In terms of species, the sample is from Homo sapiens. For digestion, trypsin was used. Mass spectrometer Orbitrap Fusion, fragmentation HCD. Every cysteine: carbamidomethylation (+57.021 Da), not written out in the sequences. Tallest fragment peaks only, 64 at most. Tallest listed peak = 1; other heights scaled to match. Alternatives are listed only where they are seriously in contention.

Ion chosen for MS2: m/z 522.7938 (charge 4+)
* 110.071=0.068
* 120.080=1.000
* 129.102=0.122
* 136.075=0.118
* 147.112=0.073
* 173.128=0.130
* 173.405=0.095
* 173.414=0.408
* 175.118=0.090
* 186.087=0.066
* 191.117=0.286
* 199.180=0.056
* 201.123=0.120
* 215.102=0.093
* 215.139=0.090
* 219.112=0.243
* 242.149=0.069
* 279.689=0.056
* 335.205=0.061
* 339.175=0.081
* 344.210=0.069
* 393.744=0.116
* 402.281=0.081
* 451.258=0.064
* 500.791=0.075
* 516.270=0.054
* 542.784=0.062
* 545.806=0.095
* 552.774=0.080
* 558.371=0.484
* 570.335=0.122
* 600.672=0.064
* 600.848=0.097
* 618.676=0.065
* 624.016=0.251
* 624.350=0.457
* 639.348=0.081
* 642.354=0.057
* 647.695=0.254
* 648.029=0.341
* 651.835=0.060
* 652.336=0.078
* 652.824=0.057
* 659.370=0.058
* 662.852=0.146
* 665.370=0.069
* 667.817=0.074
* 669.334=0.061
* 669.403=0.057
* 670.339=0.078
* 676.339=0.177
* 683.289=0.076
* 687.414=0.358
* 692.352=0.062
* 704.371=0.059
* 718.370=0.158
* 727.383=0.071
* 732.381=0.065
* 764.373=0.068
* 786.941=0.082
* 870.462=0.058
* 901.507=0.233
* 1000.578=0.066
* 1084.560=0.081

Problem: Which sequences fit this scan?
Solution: FAANINKESIVDVEGVVRK
Reliability: almost certain

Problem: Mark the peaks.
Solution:
ion	m/z
imm. F	120.080
y1-H2O+	129.102
y1+	147.112
int SI-CO	173.128
int AN	186.087
a2+	191.117
int SI	201.123
int VD	215.102
b2+	219.112
y5++	279.689
y6-H2O++	335.205
y6++	344.210
y7++	393.744
y3+	402.281
y8++	451.258
y9++	500.791
y5+	558.371
y11++	600.848
y17+++	624.016
y17+++ M+1	624.350
y18+++	647.695
y18+++ M+1	648.029
b12++	651.835
b12++ M+1	652.336
y12++	665.370
y6-H2O+	669.403
y6+	687.414
y8+	901.507
y9+	1000.578

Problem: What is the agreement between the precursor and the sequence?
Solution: The theoretical m/z is 522.7917, which gives an error of +4.1 ppm.